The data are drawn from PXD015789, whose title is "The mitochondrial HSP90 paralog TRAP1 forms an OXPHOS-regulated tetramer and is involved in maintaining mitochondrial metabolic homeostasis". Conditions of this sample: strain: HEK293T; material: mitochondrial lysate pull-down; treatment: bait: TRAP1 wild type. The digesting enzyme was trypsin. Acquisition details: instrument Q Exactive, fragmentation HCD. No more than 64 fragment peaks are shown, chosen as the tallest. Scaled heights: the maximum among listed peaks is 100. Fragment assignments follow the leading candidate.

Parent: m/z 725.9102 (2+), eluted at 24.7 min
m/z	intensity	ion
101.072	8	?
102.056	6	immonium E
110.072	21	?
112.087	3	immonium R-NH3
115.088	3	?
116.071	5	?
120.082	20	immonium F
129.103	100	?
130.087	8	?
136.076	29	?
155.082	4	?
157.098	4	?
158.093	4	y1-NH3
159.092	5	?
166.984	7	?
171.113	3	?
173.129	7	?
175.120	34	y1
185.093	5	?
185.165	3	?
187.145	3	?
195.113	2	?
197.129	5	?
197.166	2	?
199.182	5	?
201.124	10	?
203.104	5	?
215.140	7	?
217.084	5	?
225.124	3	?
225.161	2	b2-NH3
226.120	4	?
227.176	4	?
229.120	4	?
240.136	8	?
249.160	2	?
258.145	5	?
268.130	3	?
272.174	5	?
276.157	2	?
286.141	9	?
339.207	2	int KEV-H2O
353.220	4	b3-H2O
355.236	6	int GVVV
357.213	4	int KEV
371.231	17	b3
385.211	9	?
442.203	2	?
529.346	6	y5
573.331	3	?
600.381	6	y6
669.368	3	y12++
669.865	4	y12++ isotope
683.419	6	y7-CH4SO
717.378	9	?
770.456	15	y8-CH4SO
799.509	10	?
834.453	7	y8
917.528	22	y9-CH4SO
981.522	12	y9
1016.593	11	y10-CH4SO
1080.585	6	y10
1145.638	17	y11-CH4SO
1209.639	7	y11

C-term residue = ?
Arginine [R].

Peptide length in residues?
Number of residues: 13.

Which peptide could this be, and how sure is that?
1. LKEVFSM[Oxidation]AGVVVR, probability 0.99